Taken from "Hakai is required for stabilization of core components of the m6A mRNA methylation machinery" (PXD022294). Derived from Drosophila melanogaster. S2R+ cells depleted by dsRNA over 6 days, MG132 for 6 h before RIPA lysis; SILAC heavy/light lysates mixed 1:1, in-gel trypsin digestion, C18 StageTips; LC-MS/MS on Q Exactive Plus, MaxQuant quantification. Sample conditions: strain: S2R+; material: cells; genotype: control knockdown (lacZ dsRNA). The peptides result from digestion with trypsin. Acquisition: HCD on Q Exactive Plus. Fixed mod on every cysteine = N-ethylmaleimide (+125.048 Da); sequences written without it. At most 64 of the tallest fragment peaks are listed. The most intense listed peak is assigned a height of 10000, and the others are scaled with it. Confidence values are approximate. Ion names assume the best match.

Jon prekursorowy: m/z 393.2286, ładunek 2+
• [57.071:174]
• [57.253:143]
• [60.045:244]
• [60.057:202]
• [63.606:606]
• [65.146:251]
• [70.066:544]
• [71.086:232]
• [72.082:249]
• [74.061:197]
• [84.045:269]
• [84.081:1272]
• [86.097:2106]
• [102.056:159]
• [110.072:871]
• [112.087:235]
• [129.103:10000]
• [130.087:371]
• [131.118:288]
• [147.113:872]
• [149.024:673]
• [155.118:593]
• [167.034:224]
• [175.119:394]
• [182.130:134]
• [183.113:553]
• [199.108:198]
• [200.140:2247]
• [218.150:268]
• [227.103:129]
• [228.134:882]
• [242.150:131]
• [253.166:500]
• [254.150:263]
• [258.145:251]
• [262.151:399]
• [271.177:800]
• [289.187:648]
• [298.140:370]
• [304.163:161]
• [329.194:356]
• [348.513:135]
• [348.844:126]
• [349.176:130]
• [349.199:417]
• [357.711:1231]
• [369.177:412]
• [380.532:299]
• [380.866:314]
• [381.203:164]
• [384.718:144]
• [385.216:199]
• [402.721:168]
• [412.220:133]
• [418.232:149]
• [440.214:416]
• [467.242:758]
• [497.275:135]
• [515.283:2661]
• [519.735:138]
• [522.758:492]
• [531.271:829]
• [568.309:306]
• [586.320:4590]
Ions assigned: 70.066: P immonium, 84.045: E-H2O immonium, 84.081: K-NH3 immonium, 102.056: E immonium, 129.103: y1-H2O, 130.087: y1-NH3, 147.113: y1, 182.130: b2-H2O, 183.113: b2-NH3, 200.140: b2, 218.150: y2, 253.166: b3-H2O, 254.150: b3-NH3, 258.145: y5++, 271.177: b3, 289.187: y3, 298.140: int(APE), 349.199: y7-NH3++, 357.711: y7++, 369.177: int(APEA), 384.718: precursor-NH3++, 418.232: y4, 497.275: b5, 515.283: y5, 568.309: b6, 586.320: y6
First choice: AKAPEAAK
P(correct): 99%
Molecular formula: C34H60N10O11
Error: -2.1 ppm
Intensity explained: 67%
Backbone bonds with an ion: 7 of 7
Measured neutral mass: 784.443 Da
Order not shown by the fragments: none